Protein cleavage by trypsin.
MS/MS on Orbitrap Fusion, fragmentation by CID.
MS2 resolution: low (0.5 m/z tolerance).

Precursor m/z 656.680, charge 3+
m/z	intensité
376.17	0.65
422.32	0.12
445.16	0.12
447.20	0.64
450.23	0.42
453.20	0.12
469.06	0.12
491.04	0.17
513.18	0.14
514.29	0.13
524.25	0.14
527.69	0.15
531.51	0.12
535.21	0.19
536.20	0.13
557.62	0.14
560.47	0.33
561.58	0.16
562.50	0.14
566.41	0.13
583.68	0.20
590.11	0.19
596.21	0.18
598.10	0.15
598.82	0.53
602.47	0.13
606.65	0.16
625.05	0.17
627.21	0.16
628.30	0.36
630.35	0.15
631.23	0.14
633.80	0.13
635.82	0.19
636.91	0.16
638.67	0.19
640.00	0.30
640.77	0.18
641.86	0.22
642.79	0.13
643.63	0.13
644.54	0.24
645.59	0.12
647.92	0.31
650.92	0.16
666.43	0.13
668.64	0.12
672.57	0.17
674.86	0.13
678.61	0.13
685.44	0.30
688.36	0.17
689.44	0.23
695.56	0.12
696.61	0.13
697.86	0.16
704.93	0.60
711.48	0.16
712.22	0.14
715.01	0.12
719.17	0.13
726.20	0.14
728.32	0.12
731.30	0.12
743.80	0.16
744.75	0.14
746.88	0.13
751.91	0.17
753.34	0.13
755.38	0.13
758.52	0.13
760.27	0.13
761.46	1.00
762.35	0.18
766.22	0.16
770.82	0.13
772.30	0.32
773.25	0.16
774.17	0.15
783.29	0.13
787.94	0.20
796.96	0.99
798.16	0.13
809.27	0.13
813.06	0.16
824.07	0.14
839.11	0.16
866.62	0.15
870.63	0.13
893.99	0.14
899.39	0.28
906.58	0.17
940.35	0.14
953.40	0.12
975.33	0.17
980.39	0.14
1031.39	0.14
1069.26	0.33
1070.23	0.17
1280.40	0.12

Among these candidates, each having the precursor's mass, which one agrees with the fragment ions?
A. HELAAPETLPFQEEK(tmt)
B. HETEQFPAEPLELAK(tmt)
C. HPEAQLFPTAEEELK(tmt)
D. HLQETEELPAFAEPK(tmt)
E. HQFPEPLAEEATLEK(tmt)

Chosen: B (HETEQFPAEPLELAK(tmt)).

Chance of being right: 99%
Assigned peaks: y(1) (376.17), y(2) (447.20), y(6) 2+ (450.23), b(9) 2+ (535.21), y(3) (560.47), y(3) 13C (561.58), b(10) 2+ (583.68), y(9) 2+ (598.82), b(5) (625.05), b(11) 2+ (640.00), y(10) 2+ (672.57), y(4) (689.44), b(12) 2+ (704.93), b(13) 2+ (761.46), b(6) (772.30), b(6) 13C (773.25), b(14) 2+ (796.96), y(6) (899.39), b(8) (940.35), b(9) (1069.26), b(9) 13C (1070.23)